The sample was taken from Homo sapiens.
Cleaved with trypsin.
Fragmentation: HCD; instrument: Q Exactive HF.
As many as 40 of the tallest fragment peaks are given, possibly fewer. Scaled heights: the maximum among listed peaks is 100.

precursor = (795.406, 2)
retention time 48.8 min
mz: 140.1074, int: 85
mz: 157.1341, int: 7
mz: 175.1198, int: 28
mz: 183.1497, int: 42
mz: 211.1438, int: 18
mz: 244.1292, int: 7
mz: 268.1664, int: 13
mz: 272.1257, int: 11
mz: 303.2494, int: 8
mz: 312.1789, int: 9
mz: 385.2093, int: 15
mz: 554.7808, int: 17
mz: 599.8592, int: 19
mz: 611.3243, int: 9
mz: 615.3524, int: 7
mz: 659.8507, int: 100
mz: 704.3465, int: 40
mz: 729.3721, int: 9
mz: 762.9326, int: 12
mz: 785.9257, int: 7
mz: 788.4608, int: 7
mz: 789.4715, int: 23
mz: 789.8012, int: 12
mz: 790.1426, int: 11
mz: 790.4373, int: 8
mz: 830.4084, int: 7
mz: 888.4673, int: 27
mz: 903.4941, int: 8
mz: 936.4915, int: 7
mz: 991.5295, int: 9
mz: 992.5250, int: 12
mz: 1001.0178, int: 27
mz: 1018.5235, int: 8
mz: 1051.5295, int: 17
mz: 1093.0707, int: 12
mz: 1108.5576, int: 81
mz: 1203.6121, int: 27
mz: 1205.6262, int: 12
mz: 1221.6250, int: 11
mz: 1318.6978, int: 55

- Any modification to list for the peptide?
  Yes. Present: propionylation on K8.

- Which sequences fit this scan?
  DGVPIGYK[+56.0262]GSTFHR (90%)

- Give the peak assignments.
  [(175.1198, "y1"), (183.1497, "internal PI-CO"), (211.1438, "internal PI"), (244.1292, "a3"), (268.1664, "internal PIG"), (272.1257, "b3"), (312.1789, "y2"), (554.7808, "y9++"), (611.3243, "y10++"), (615.3524, "internal PIGYK[+56.0262]"), (659.8507, "y11++"), (704.3465, "y6"), (729.3721, "y13-NH3++"), (888.4673, "y7"), (1051.5295, "y8"), (1108.5576, "y9"), (1203.6121, "y10-H2O"), (1221.6250, "y10"), (1318.6978, "y11")]